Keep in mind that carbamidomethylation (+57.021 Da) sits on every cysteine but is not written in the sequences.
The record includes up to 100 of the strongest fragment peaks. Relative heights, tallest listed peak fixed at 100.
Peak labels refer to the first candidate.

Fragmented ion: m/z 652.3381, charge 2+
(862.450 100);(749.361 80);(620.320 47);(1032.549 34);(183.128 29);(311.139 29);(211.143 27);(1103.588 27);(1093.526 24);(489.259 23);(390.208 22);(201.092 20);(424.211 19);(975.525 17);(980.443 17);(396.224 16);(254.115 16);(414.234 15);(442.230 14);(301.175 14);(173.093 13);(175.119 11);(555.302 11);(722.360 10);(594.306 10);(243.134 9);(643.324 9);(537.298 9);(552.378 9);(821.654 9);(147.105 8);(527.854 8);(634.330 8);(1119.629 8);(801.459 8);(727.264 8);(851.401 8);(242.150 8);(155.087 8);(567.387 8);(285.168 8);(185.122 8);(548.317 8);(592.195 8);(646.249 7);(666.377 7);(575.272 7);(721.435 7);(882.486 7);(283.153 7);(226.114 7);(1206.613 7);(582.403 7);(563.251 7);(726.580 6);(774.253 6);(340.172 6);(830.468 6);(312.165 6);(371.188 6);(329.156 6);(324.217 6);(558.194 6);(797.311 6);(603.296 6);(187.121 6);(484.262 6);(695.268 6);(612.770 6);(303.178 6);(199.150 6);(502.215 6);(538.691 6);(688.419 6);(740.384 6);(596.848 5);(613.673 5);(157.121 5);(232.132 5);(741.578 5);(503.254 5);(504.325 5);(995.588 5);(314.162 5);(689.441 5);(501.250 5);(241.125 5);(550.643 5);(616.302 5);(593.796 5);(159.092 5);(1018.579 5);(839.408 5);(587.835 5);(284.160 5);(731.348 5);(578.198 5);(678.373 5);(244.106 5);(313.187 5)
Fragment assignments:
* 175.119 = y1
* 303.178 = y2
* 390.208 = y3
* 620.320 = y5
* 749.361 = y6
* 862.450 = y7
* 975.525 = y8
* 1032.549 = y9
* 1103.588 = y10
* 442.230 = b5
* 285.168 = y2-18
* 603.296 = y5-17
* 731.348 = y6-18
* 254.115 = b3-18
* 311.139 = b4-18
* 537.298 = b6-18
* 173.093 = a2
* 414.234 = a5
* 242.150 = int AGL
* 243.134 = int LE
* 313.187 = int AAGL
Candidates, best first: {"EAAGLLEMVSQR": 0.99}
Calculated mass: 1302.6602 Da
Error: +1.1 ppm
Share of listed intensity explained: 43%
Protein match: Uncharacterized protein (TGME49_230340, S8GB40)
Position in protein: 570-581
Taxon: Toxoplasma gondii
Observed mass: 1302.662 Da

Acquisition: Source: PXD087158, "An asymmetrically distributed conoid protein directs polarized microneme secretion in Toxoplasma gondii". The sample is from Toxoplasma gondii ME49. Experimental condition: extract: streptavidin enrichment of biotinylated proteins, in-gel tryptic digest. For digestion, trypsin was used.